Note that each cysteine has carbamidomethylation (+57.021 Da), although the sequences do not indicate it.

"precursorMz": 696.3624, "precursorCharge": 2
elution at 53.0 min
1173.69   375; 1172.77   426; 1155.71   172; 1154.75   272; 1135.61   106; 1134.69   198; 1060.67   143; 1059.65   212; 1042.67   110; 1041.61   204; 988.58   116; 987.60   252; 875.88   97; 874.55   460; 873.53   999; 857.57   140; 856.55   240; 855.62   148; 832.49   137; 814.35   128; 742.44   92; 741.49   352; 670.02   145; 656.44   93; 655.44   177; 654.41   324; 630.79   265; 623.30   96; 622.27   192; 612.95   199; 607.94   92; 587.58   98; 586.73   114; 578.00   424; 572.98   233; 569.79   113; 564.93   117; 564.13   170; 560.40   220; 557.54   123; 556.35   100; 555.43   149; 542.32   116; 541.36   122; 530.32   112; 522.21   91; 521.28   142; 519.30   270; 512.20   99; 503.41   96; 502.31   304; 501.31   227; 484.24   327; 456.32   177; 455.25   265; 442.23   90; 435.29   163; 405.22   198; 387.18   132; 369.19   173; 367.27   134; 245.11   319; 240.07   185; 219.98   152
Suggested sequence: EKFNPSEKVISN
Conf.: confident
Mods: none
Molecular formula: C61H98N16O21
Monoisotopic mass: 1390.7092 Da
Error: +0.7 ppm
Bond coverage: 6 of 11
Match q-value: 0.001
Precursor neutral mass: 1390.710 Da
Residues the ladder does not order: E1-K2, P5-E7, K8-V9, S11-N12
Peak labels: 387.18 -> b3-H2O, 405.22 -> b3, 501.31 -> b4-H2O, 502.31 -> b4-NH3, 503.41 -> b4-NH3+i, 519.30 -> b4, 560.40 -> y5, 814.35 -> b7-H2O, 832.49 -> b7, 856.55 -> y8-NH3, 857.57 -> y8-NH3+i, 873.53 -> y8, 874.55 -> y8+i, 987.60 -> y9, 988.58 -> y9+i, 1041.61 -> b9-H2O, 1042.67 -> b9-H2O+i, 1059.65 -> b9, 1060.67 -> b9+i, 1134.69 -> y10, 1135.61 -> y10+i, 1154.75 -> b10-H2O, 1172.77 -> b10, 1173.69 -> b10+i

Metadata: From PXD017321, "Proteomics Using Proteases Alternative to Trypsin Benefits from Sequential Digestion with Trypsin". Source organism: Schizosaccharomyces pombe OY26. The sample: strain: oy26; material: whole cell lysate; extract: in-gel digest with GluC. The digest was prepared with Glu-C. The measurements used LTQ Orbitrap Elite as the mass spectrometer and CID for fragmentation. Fragment m/z values are accurate only to about 0.5.